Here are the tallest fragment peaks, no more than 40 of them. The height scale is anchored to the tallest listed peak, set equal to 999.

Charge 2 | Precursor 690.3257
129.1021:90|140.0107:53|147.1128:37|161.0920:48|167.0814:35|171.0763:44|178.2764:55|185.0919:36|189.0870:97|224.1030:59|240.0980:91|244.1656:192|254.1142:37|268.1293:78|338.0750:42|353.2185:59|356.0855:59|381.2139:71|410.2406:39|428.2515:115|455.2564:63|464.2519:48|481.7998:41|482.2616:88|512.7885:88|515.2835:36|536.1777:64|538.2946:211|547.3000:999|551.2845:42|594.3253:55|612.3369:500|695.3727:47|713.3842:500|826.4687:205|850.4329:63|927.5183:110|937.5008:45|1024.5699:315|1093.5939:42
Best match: STS(ph)PTLTPSPSPK
Estimated confidence: 0.99
Monoisotopic mass: 1378.6381 Da | Error: -0.9 ppm | Share of listed intensity explained: 79% | Cleavages seen: 10 of 12
Fragment matches: 129.1021 [y1-H2O]; 147.1128 [y1]; 161.0920 [a2]; 167.0814 [int. PS-H2O]; 171.0763 [b2-H2O]; 185.0919 [int. PS]; 189.0870 [b2]; 244.1656 [y2]; 338.0750 [b3-H2O]; 356.0855 [b3]; 410.2406 [y4-H2O]; 428.2515 [y4]; 455.2564 [y9-H2O(2+)]; 512.7885 [y10(2+)]; 515.2835 [y5]; 536.1777 [b5-H2O]; 547.3000 [y11-H3PO4(2+)]; 594.3253 [y6-H2O]; 612.3369 [y6]; 695.3727 [y7-H2O]; 713.3842 [y7]; 826.4687 [y8]; 927.5183 [y9]; 1024.5699 [y10]; 1093.5939 [y11-H3PO4]

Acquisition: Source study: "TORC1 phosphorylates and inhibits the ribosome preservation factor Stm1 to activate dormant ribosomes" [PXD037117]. The study's record names Saccharomyces cerevisiae and Homo sapiens. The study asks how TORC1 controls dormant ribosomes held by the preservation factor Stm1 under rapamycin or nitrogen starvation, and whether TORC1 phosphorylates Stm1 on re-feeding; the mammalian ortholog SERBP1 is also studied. Conditions of this sample: extract: phosphopeptides (Fe(III)-IMAC enrichment). Analysis was carried out on Orbitrap Fusion Lumos.